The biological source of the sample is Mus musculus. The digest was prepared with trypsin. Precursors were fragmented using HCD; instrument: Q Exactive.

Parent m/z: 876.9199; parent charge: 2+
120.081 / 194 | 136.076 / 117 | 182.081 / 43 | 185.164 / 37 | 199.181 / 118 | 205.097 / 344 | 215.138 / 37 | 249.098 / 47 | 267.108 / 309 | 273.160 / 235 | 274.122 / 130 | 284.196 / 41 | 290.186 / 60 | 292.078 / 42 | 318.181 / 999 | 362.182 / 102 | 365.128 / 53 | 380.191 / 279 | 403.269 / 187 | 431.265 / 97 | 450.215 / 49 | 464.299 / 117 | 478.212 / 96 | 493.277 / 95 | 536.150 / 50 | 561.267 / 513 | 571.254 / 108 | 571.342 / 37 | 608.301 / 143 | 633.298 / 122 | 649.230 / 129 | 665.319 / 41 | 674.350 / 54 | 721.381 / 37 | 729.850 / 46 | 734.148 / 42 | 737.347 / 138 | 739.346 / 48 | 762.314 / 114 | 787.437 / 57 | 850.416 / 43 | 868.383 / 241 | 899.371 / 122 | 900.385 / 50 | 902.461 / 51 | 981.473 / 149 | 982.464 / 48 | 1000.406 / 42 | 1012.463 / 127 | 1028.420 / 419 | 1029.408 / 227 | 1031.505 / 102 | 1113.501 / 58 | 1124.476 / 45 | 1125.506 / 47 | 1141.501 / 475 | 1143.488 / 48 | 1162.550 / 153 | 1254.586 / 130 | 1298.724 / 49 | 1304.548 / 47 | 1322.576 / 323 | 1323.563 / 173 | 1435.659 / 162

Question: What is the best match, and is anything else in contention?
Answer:
1) FGIIC(cam)MEDLIHEIY | near certain

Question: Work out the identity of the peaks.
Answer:
182.081 → y1
561.267 → y4
674.350 → y5
787.437 → y6
902.461 → y7
1031.505 → y8
1162.550 → y9
1322.576 → y10
1435.659 → y11
205.097 → b2
318.181 → b3
431.265 → b4
665.319 → b11²⁺
290.186 → a3
403.269 → a4
284.196 → int GII
362.182 → int IHE-H2O
380.191 → int IHE
493.277 → int LIHE
536.150 → int C(cam)MED
120.081 → imm(F)
136.076 → imm(Y)

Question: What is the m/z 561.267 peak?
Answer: Peak at m/z 561.267, assigned y4: the last 4 residues (HEIY), charge 1+.